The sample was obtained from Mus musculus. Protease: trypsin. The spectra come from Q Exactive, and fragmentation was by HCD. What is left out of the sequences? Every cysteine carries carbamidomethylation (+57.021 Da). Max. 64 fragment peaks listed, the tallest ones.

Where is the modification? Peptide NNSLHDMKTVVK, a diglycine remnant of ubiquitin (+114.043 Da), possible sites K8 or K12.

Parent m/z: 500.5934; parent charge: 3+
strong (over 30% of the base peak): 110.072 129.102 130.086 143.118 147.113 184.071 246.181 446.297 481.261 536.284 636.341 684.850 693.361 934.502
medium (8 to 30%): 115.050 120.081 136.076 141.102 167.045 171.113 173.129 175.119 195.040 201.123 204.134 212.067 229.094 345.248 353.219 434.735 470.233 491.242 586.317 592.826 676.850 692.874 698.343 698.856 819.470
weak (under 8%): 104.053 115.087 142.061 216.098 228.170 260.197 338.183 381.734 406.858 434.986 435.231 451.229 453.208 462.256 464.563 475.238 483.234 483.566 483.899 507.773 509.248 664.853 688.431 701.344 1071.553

A fit to y1 at 147.113, y2 at 246.181 and y4 at 446.297 is obtained with K8 and not with K12. The modification is assigned to K8: NNSLHDMK[GG]TVVK.

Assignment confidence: 99%
Peaks accounted for:
104.05	immonium M
110.07	immonium H
129.10	y1-18
130.09	y1-17
147.11	y1
173.13	y3^2
201.12	SL internal
212.07	b2-17
228.17	y2-18
229.09	b2
246.18	y2
338.18	SLH internal
345.25	y3
446.30	y4
453.21	SLHD internal
536.28	y8^2
592.83	y9^2
636.34	y10^2
684.85	y11-17^2
688.43	y5
693.36	y11^2
819.47	y6
934.50	y7
1071.55	y8